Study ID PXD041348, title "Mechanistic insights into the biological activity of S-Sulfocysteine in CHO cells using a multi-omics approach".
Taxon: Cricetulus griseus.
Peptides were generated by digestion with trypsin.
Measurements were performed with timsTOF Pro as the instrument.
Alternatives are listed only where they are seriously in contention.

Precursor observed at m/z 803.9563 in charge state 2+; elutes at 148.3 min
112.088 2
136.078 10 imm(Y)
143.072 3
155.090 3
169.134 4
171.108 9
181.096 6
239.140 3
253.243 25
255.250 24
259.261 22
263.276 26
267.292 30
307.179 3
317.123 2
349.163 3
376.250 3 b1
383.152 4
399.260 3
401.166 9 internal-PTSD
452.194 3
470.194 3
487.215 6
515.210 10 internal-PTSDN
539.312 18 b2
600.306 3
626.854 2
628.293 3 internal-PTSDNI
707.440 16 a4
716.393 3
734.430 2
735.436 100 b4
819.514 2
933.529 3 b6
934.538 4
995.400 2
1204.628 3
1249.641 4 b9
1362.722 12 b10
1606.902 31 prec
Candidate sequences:
1) [TMTpro]-AYPVPTSDNILI 0.98
Mods: a TMTpro tag on the N-terminus
Elemental formula: C68[13C]7H120N14[15N]2O22
Monoisotopic mass: 1605.8939 Da
Mass error: +2.6 ppm
Matched intensity: 52%
Organism: Cricetulus griseus